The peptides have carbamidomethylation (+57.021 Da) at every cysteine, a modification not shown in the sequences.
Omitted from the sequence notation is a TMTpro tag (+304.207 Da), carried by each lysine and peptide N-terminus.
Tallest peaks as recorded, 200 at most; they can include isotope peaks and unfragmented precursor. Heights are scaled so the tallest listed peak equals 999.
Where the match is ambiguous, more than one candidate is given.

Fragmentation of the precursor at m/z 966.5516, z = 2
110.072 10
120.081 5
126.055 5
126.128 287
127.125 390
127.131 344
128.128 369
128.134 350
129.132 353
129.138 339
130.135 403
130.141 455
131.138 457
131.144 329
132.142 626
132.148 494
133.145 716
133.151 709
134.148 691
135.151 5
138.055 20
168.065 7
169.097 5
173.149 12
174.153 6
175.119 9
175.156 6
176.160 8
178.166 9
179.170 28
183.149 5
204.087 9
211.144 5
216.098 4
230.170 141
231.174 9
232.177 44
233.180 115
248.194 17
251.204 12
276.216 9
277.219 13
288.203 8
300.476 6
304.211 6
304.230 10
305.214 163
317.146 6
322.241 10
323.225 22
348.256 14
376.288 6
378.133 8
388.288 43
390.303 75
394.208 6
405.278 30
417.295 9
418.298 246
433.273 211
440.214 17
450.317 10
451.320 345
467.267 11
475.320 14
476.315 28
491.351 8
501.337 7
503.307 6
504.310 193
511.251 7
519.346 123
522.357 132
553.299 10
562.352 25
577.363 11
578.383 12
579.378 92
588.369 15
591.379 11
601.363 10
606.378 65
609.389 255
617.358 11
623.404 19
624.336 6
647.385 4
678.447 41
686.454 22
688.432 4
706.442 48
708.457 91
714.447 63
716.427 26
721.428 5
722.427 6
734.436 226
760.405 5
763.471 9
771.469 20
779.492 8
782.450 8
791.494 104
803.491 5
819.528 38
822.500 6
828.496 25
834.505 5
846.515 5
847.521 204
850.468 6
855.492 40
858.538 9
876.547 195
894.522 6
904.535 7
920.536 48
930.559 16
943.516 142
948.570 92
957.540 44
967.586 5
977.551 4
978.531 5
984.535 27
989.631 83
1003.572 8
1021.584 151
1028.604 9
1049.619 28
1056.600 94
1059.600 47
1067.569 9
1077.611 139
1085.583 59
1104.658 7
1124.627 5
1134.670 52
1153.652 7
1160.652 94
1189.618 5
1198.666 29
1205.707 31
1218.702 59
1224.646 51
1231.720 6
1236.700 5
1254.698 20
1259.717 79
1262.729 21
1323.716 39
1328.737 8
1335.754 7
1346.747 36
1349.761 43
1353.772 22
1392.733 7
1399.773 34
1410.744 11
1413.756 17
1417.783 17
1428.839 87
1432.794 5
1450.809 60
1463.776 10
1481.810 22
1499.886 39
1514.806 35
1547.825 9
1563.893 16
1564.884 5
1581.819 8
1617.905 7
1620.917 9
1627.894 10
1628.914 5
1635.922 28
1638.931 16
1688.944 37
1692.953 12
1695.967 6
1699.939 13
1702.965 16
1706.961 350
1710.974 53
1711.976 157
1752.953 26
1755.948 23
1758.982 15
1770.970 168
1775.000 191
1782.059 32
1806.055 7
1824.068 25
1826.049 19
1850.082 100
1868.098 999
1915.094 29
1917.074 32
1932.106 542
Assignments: {"451.320": "y1", "522.357": "y2", "609.389": "y3", "708.457": "y4", "855.492": "y5", "984.535": "y6", "1085.583": "y7", "1198.666": "y8", "1413.756": "y10", "1514.806": "y11", "418.298": "b1", "519.346": "b2", "606.378": "b3", "734.436": "b4", "847.521": "b5", "948.570": "b6", "1077.611": "b7", "1224.646": "b8", "1323.716": "b9", "1410.744": "b10", "591.379": "y3-H2O", "791.494": "y5-CH4SO", "920.536": "y6-CH4SO", "1021.584": "y7-CH4SO", "1067.569": "y7-H2O", "1134.670": "y8-CH4SO", "1262.729": "y9-CH4SO", "1349.761": "y10-CH4SO", "1450.809": "y11-CH4SO", "501.337": "b2-H2O", "588.369": "b3-H2O", "716.427": "b4-H2O", "930.559": "b6-H2O", "1059.600": "b7-H2O", "1160.652": "b8-CH4SO", "1259.717": "b9-CH4SO", "1346.747": "b10-CH4SO", "1392.733": "b10-H2O", "1417.783": "b11-CH4SO", "1463.776": "b11-H2O", "390.303": "a1", "491.351": "a2", "578.383": "a3", "706.442": "a4", "819.528": "a5", "1049.619": "a7", "957.540": "prec-H2O^2", "1932.106": "prec", "317.146": "TSQ internal", "378.133": "TEM[Oxidation] internal", "305.214": "intact tag", "126.128": "reporter", "127.125": "reporter", "127.131": "reporter", "128.128": "reporter", "128.134": "reporter", "129.132": "reporter", "129.138": "reporter", "130.135": "reporter", "130.141": "reporter", "131.138": "reporter", "131.144": "reporter", "132.142": "reporter", "132.148": "reporter", "133.145": "reporter", "133.151": "reporter", "134.148": "reporter", "135.151": "reporter"}
Top candidate: LTSQITEM[Oxidation]VSAK
Posterior probability: 0.99
Next best: nothing close
PTMs: oxidation on M8; Formula: C71[13C]14H148N16[15N]4O27S; Cleavages seen: 11 of 11; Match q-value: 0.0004; Source protein: Obscurin-like (LOC103049927, A0A9F5IZZ2); Location: 1851-1862; Organism: Python bivittatus; Observed mass: 1931.089 Da

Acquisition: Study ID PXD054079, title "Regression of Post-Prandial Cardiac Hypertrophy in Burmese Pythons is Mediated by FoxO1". Material from Python bivittatus was analysed. Experimental condition: material: heart ventricle tissue; mixed: pooled feeding timepoints (TMT multiplex). The peptides result from digestion with trypsin. The measurements were made on Q Exactive HF-X. Multiply charged fragments may be listed at their singly charged m/z, since the data were charge-deconvoluted.